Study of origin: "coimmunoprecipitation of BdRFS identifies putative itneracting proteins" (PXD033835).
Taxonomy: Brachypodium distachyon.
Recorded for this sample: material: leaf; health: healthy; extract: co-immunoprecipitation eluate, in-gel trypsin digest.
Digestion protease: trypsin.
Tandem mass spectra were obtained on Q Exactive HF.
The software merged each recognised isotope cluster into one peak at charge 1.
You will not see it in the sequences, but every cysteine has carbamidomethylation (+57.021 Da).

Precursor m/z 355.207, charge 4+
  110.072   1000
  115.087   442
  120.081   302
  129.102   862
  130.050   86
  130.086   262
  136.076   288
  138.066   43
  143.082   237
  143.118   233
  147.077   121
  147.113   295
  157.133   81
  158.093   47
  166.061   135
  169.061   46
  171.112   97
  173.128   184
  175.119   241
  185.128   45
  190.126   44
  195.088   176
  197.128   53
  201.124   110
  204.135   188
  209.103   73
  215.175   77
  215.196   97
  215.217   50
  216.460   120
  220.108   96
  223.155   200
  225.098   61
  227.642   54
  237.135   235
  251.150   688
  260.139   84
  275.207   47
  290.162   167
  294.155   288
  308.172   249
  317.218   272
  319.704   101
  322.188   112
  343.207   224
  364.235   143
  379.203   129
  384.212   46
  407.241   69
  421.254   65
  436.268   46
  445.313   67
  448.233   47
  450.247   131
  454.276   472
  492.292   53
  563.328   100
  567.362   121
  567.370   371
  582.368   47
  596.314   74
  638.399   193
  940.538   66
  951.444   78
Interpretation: VHGLAGT[Dehydrated]FAHGLKK, more likely than not
Assigned peaks:
  110.072   1000 <immonium H>
  115.087   442 <unknown>
  120.081   302 <immonium F>
  129.102   862 <y1-H2O+>
  130.050   86 <unknown>
  130.086   262 <y1-NH3+>
  136.076   288 <unknown>
  138.066   43 <unknown>
  143.082   237 <unknown>
  143.118   233 <unknown>
  147.077   121 <unknown>
  147.113   295 <y1+>
  157.133   81 <unknown>
  158.093   47 <unknown>
  166.061   135 <unknown>
  169.061   46 <unknown>
  171.112   97 <unknown>
  173.128   184 <unknown>
  175.119   241 <unknown>
  185.128   45 <unknown>
  190.126   44 <unknown>
  195.088   176 <unknown>
  197.128   53 <unknown>
  201.124   110 <unknown>
  204.135   188 <unknown>
  209.103   73 <unknown>
  215.175   77 <unknown>
  215.196   97 <unknown>
  215.217   50 <unknown>
  216.460   120 <unknown>
  220.108   96 <unknown>
  223.155   200 <unknown>
  225.098   61 <unknown>
  227.642   54 <unknown>
  237.135   235 <b2+>
  251.150   688 <unknown>
  260.139   84 <unknown>
  275.207   47 <y2+>
  290.162   167 <unknown>
  294.155   288 <b3+>
  308.172   249 <internal HGL>
  317.218   272 <unknown>
  319.704   101 <unknown>
  322.188   112 <unknown>
  343.207   224 <unknown>
  364.235   143 <unknown>
  379.203   129 <unknown>
  384.212   46 <unknown>
  407.241   69 <b4+>
  421.254   65 <unknown>
  436.268   46 <internal HGLK>
  445.313   67 <y4+>
  448.233   47 <unknown>
  450.247   131 <unknown>
  454.276   472 <unknown>
  492.292   53 <unknown>
  563.328   100 <unknown>
  567.362   121 <unknown>
  567.370   371 <unknown>
  582.368   47 <y5+>
  596.314   74 <unknown>
  638.399   193 <unknown>
  940.538   66 <y9+>
  951.444   78 <unknown>